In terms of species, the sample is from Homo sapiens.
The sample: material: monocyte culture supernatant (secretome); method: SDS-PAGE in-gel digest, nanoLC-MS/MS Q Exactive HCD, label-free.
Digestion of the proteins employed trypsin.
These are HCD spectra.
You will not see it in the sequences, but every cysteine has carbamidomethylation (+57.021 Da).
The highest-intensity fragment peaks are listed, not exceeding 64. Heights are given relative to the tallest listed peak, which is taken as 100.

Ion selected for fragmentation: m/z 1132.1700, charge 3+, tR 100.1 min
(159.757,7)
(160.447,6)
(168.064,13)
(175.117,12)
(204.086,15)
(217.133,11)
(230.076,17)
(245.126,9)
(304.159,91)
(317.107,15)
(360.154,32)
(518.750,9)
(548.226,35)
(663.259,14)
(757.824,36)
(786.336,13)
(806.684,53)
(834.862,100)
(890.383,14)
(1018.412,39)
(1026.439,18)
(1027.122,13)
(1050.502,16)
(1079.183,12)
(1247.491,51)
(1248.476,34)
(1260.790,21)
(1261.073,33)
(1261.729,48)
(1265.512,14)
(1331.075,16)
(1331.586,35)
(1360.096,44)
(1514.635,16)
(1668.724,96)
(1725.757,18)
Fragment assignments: y1+ +R = 175.117, y2+ +E = 304.159, y4+ +ED = 548.226, y5+ +D = 663.259, y8+ +AHF = 1018.412, y11+ +GGD = 1247.491, y14+ +PGI = 1514.635, y14++ = 757.824, y15++ +G = 786.336, y16+ +P = 1668.724, y16++ = 834.862, y26++ = 1331.075, b2+ +DN = 230.076, b3+ +S = 317.107, b17+ = 1725.757, y17-NH3++ = 890.383, int. PF-CO = 217.133, int. PF = 245.126, int. PFD = 360.154, y26++ isotope = 1331.586
Assignment: DNSPFDGPGGNLAHAFQPGPGIGGDAHFDEDER selected as M+1
Match confidence: 0.65
Alternative assignments: DNSPFDGPGGNLAHAFQ[Deamidated]PGPGIGGDAHFDEDER - 0.15; DNSPFDGPGGN[Deamidated]LAHAFQPGPGIGGDAHFDEDER - 0.10
Species: Homo sapiens | Neutral mass: 3393.488 Da (M+1 peak)